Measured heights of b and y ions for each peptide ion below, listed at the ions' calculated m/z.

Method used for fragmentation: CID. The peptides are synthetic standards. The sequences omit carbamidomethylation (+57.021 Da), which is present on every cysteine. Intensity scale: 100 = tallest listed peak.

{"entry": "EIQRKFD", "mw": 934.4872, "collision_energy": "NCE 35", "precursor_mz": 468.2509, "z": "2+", "peak_list": {"401.732": [100, "b6++"], "281.113": [34, "y2+"], "655.389": [34, "b5+"], "403.730": [33, "y6++"], "693.368": [24, "y5+"], "565.309": [13, "y4+"], "347.188": [12, "y5++"], "409.208": [7, "y3+"], "527.294": [6, "b4+"], "243.134": [4, "b2+"], "328.198": [2, "b5++"]}}

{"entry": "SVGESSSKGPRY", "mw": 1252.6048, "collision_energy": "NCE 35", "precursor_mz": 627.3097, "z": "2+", "peak_list": {"534.259": [100, "y10++"], "492.257": [55, "y4+"], "881.448": [30, "y8+"], "1067.512": [28, "y10+"], "536.773": [16, "b11++"], "794.416": [15, "y7+"], "441.227": [14, "y8++"], "707.383": [13, "y6+"], "583.794": [9, "y11++"], "620.352": [9, "y5+"], "435.235": [8, "y3+"], "505.749": [6, "y9++"], "762.363": [6, "b8+"], "187.108": [4, "b2+"], "819.384": [4, "b9+"], "244.129": [3, "b3+"], "373.172": [3, "b4+"], "1010.490": [3, "y9+"], "338.182": [2, "y2+"], "397.711": [2, "y7++"], "460.204": [2, "b5+"], "547.236": [2, "b6+"]}}

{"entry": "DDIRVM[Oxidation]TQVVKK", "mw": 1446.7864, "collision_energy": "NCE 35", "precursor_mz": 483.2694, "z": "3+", "peak_list": {"609.374": [100, "y10++"], "473.345": [27, "y4+"], "552.832": [21, "y9++"], "374.276": [19, "y3+"], "231.061": [17, "b2+"], "424.203": [13, "b7++"], "474.781": [13, "y8++"], "601.403": [13, "y5+"], "702.451": [12, "y6+"], "500.246": [8, "b4+"], "599.315": [8, "b5+"], "666.887": [6, "y11++"], "746.350": [6, "b6+"], "537.766": [5, "b9++"], "275.208": [4, "y2+"], "351.729": [4, "y6++"], "425.247": [4, "y7++"], "587.300": [4, "b10++"], "147.113": [3, "y1+"], "344.145": [3, "b3+"], "651.348": [3, "b11++"], "847.398": [3, "b7+"], "975.456": [3, "b8+"], "1173.593": [3, "b10+"], "301.205": [1, "y5++"], "488.232": [1, "b8++"], "849.486": [1, "y7+"]}}

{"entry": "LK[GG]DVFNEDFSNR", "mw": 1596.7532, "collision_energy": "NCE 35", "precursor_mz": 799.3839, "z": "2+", "peak_list": {"1242.539": [100, "y10+"], "1028.443": [88, "y8+"], "881.375": [55, "y7+"], "523.262": [44, "y4+"], "767.332": [40, "y6+"], "1127.512": [37, "y9+"], "638.289": [36, "y5+"], "717.393": [33, "b5+"], "742.842": [33, "y11++"], "570.325": [26, "b4+"], "1075.505": [22, "b8+"], "356.229": [19, "b2+"], "376.194": [19, "y3+"], "471.256": [19, "b3+"], "1222.574": [13, "b9+"], "960.479": [12, "b7+"], "831.436": [9, "b6+"], "1309.606": [5, "b10+"], "1423.649": [5, "b11+"], "289.162": [4, "y2+"], "384.170": [2, "y6++"], "441.191": [2, "y7++"], "538.256": [2, "b8++"], "611.791": [2, "b9++"], "621.773": [2, "y10++"], "655.307": [2, "b10++"], "712.328": [2, "b11++"], "564.259": [1, "y9++"]}}

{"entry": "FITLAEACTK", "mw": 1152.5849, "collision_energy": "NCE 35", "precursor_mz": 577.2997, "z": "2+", "peak_list": {"893.440": [100, "y8+"], "679.308": [43, "y6+"], "608.271": [29, "y5+"], "546.329": [27, "b5+"], "261.160": [22, "b2+"], "792.392": [18, "y7+"], "479.228": [15, "y4+"], "362.207": [13, "b3+"], "447.223": [13, "y8++"], "408.191": [11, "y3+"], "675.371": [9, "b6+"], "475.292": [8, "b4+"], "746.408": [7, "b7+"], "1007.487": [5, "b9+"], "906.439": [3, "b8+"], "248.160": [1, "y2+"], "503.766": [1, "y9++"]}}

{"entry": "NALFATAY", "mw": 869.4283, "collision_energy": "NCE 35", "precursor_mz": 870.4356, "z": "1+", "peak_list": {"689.362": [100, "b7+"], "618.325": [37, "b6+"], "517.277": [20, "b5+"], "572.271": [16, "y5+"], "685.356": [8, "y6+"], "446.240": [6, "b4+"], "299.171": [5, "b3+"], "425.203": [3, "y4+"]}}

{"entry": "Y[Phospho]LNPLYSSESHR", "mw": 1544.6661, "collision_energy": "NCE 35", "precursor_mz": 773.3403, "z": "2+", "peak_list": {"1075.517": [100, "y9+"], "702.317": [76, "y6+"], "865.380": [53, "y7+"], "595.283": [39, "y10++"], "844.364": [27, "b6+"], "538.262": [25, "y9++"], "357.121": [17, "b2+"], "615.284": [16, "y5+"], "681.301": [13, "b5+"], "471.164": [10, "b3+"], "399.210": [9, "y3+"], "568.217": [7, "b4+"], "528.253": [6, "y4+"], "978.464": [6, "y8+"], "931.396": [5, "b7+"], "312.178": [3, "y2+"], "1147.471": [3, "b9+"], "1189.560": [3, "y10+"], "1371.562": [3, "b11+"], "489.736": [2, "y8++"], "651.826": [2, "y11++"], "1018.428": [2, "b8+"], "686.284": [1, "b11++"], "1234.503": [1, "b10+"]}}

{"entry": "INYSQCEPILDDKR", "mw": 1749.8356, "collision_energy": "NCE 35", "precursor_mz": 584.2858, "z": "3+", "peak_list": {"762.362": [100, "y12++"], "680.830": [33, "y11++"], "819.383": [27, "y13++"], "573.285": [12, "y9++"], "637.314": [11, "y10++"], "228.134": [9, "b2+"], "303.214": [5, "y2+"], "391.198": [4, "b3+"], "428.748": [4, "y7++"], "493.269": [2, "y8++"], "533.268": [2, "y4+"], "646.352": [2, "y5+"], "856.489": [2, "y7+"], "478.230": [1, "b4+"], "895.361": [1, "b7+"]}}

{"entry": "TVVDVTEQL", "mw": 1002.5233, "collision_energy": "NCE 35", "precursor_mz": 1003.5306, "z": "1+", "peak_list": {"872.436": [100, "b8+"], "744.377": [55, "b7+"], "514.287": [28, "b5+"], "803.415": [20, "y7+"], "615.335": [19, "b6+"], "490.251": [17, "y4+"], "704.346": [12, "y6+"], "415.219": [10, "b4+"], "589.319": [6, "y5+"], "389.203": [2, "y3+"]}}